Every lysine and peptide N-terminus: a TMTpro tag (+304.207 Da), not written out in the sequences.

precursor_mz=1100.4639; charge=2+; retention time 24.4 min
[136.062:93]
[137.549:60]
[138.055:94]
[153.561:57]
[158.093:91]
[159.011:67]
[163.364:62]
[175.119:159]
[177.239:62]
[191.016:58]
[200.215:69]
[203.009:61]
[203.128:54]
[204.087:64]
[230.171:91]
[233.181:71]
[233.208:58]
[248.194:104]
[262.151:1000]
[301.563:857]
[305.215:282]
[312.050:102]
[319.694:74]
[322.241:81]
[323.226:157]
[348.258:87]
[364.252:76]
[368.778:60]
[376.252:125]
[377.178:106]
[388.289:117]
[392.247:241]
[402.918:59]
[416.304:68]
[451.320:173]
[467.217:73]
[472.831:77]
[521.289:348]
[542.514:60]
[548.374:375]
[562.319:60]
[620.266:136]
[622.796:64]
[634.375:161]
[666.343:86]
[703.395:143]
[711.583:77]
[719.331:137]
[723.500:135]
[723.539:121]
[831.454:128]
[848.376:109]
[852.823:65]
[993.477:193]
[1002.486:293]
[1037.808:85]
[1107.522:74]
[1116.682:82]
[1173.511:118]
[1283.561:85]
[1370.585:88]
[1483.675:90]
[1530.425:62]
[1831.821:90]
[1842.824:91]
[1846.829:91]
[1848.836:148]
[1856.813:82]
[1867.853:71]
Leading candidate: SELS(+79.97)QS(+79.97)QQEVNEDSR - 0.99
Modifications: phosphorylation on S4 and phosphorylation on S6 | Formula: C75[13C]7H137N23[15N]2O41P2 | Precursor mass error: +3.5 ppm | Bond coverage: 9 of 14 | From protein: Mutated in colorectal cancers (Mcc, E9PWI3) | Position in protein: 290-304 | Species: Mus musculus | Precursor neutral mass: 2198.913 Da | Order not fixed by the main ion series: S4-Q8, N11-E12
What each peak is:
ion	m/z
y2	262.15
b2	521.29
cleaved tag	305.22
b1	392.25
b3	634.38
y1	175.12
b4-H3PO4	703.40
y6	719.33
y5	620.27
b5-H3PO4	831.45
y10-H3PO4	1173.51
y7	848.38
y3	377.18
y1-NH3	158.09
a1	364.25

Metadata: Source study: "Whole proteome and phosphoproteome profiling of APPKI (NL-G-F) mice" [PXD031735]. Taxonomy: Mus musculus. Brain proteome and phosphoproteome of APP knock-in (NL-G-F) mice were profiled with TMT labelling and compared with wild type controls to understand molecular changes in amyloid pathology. Experimental condition: material: brain. Enzymatic digestion was performed using trypsin. Mass spectrometer Q Exactive HF, fragmentation HCD.